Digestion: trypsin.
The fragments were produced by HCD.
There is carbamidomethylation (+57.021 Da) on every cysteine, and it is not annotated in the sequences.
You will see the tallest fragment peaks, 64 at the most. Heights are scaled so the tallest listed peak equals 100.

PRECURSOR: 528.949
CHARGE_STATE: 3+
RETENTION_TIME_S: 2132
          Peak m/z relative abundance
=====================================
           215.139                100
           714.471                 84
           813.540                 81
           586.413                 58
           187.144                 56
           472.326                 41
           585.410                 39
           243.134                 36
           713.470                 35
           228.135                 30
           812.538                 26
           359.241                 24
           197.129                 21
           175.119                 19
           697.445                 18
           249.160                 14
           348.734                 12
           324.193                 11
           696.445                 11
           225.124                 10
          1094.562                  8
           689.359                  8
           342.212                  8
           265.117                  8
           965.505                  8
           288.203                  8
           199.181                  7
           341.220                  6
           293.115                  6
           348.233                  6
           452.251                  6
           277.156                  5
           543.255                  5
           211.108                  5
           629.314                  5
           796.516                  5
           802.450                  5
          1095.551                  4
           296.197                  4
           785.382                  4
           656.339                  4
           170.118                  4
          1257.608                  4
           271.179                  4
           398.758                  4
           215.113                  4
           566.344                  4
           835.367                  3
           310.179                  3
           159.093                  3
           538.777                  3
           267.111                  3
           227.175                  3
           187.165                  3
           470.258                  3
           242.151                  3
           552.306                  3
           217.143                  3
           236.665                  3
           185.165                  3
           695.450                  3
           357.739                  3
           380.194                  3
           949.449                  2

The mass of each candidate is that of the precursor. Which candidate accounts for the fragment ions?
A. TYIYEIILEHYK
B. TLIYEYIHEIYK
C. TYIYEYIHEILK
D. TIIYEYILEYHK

The answer is TLIYEYIHEIYK, option B.

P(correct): 0.99
Fragment assignments: a2 187.144 | b2-18 197.129 | b2 215.139 | y2 310.179 | IHE internal 380.194 | y8-18^2+ 538.777 | EYIH internal 543.255 | y4 552.306 | y9^2+ 629.314 | y5 689.359 | y6 802.450 | y7 965.505 | y8 1094.562 | y9 1257.608
Probably mixed in: EIVQILALR/2 at m/z 527.84, with y1 175.119 | b2 243.134 | y2 288.203 | y3 359.241 | y4 472.326 | y5 585.410 | y6 713.470 | y7 812.538